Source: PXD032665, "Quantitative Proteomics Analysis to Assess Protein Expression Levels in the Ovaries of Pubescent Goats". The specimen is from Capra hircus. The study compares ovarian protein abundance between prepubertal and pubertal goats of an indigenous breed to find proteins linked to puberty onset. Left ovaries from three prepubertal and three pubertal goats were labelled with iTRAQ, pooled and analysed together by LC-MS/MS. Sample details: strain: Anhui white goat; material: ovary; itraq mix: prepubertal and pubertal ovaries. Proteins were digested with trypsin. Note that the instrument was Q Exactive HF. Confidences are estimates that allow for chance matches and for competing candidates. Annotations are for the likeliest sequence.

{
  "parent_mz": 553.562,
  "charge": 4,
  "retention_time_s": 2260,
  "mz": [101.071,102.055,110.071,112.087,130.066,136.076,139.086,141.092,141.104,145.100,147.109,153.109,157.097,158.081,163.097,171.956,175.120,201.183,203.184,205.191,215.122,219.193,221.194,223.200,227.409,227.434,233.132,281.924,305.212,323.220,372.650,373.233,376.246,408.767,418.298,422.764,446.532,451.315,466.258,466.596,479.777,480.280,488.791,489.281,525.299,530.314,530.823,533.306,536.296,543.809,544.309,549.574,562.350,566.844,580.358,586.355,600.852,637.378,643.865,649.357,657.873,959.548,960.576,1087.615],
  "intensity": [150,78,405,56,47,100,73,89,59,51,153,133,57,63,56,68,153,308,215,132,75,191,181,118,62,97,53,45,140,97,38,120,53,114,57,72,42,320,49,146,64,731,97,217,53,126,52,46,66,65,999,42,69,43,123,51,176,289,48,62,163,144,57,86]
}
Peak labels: y(1) (451.315), y(2) (580.358), y(3) (637.378), b(4)++ (373.233), b(5)++ (422.764), b(6) (959.548), b(6)++ (480.280), b(7) (1087.615), b(7)++ (544.309), b(8)++ (600.852), b(9)++ (657.873), y(2)-H2O (562.350), b(9)-NH3++ (649.357), Imm-Q (101.071), Imm-E (102.055), Imm-R-NH3 (112.087), tag ion (305.212)
Ranking:
- [+304.2054]-RGLNVDQLNM[+15.9949]LGEK[+304.2054] (very high)
Elemental formula: C80[13C]14H163N27[15N]2O29S
Backbone bonds with an ion: 9 of 13
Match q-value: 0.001
Residues whose order the peaks leave open: R1-N4, M10-L11